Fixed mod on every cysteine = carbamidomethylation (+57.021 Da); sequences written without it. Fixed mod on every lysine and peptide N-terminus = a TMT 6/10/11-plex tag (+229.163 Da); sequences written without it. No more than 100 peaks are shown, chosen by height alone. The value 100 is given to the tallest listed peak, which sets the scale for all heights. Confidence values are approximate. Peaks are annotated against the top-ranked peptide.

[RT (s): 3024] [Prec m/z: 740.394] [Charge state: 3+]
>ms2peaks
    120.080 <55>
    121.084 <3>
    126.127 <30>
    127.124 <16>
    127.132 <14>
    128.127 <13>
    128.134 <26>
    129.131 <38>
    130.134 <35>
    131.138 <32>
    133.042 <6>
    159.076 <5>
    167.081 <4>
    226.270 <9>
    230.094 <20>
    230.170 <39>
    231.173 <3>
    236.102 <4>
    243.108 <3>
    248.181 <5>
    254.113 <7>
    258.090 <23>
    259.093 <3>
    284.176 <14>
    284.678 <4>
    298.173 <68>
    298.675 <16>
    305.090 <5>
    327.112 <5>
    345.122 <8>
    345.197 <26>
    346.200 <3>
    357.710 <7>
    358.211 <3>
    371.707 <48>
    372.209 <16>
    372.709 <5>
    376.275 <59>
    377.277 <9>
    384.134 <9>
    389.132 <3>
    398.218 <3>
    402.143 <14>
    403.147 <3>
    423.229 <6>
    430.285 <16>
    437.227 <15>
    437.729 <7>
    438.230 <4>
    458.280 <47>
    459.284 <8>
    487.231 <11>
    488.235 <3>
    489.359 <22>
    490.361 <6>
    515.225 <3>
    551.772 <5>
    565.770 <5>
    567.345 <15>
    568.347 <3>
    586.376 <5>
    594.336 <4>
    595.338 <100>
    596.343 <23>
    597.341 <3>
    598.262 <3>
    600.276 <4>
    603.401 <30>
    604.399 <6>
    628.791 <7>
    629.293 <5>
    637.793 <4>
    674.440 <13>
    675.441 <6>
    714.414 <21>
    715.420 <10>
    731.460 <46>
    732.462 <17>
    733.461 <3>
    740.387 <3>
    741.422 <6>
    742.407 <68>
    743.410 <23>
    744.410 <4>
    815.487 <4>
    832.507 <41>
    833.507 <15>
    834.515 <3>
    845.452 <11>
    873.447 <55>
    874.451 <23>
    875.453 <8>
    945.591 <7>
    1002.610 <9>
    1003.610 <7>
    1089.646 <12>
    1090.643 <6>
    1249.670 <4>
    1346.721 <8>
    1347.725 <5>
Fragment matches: imm(F) (120.080) | imm(F)+i (121.084) | reporter ion (126.127) | reporter ion (127.124) | reporter ion (127.132) | reporter ion (128.127) | reporter ion (128.134) | reporter ion (129.131) | reporter ion (130.134) | reporter ion (131.138) | imm(C(cam)) (133.042) | TG internal (159.076) | PC-CO internal (230.094) | tag ion (230.170) | tag ion+i (231.173) | GAN internal (243.108) | PC internal (258.090) | PC internal+i (259.093) | b3^2 (298.173) | b3^2+i (298.675) | CSG internal (305.090) | PCS-H2O internal (327.112) | PCS internal (345.122) | b1 (345.197) | b1+i (346.200) | b4^2 (371.707) | b4^2+i (372.209) | b4^2+2i (372.709) | y1 (376.275) | y1+i (377.277) | MPC internal (389.132) | IHF internal (398.218) | PCSG internal (402.143) | PCSG internal+i (403.147) | a2 (430.285) | b5^2 (437.227) | b5^2+i (437.729) | b5^2+2i (438.230) | b2 (458.280) | b2+i (459.284) | y2 (489.359) | y2+i (490.361) | PCSGL internal (515.225) | b7^2 (565.770) | a3 (567.345) | a3+i (568.347) | y3-NH3 (586.376) | b3 (595.338) | b3+i (596.343) | b3+2i (597.341) | b8-H2O^2 (600.276) | y3 (603.401) | y3+i (604.399) | b9-H2O^2 (628.791) | b9-H2O^2+i (629.293) | b9^2 (637.793) | y4 (674.440) | y4+i (675.441) | a4 (714.414) | a4+i (715.420) | y5 (731.460) | y5+i (732.462) | y5+2i (733.461) | b4 (742.407) | b4+i (743.410) | b4+2i (744.410) | y6-NH3 (815.487) | y6 (832.507) | y6+i (833.507) | y6+2i (834.515) | a5 (845.452) | b5 (873.447) | b5+i (874.451) | b5+2i (875.453) | y7 (945.591) | y8 (1002.610) | y8+i (1003.610) | y9 (1089.646) | y9+i (1090.643) | y10 (1249.670) | y11 (1346.721) | y11+i (1347.725)
Peptide candidates:
* DIHFMPCSGLTGANIK | 50%
* DIHFMPCSGLTGANLK | 50%
Leucine and isoleucine cannot be told apart here.

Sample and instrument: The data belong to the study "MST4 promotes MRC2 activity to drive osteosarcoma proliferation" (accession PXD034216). Sample from Homo sapiens. Digestion protease: trypsin. Fragmentation was carried out by HCD, with Orbitrap Fusion as the instrument.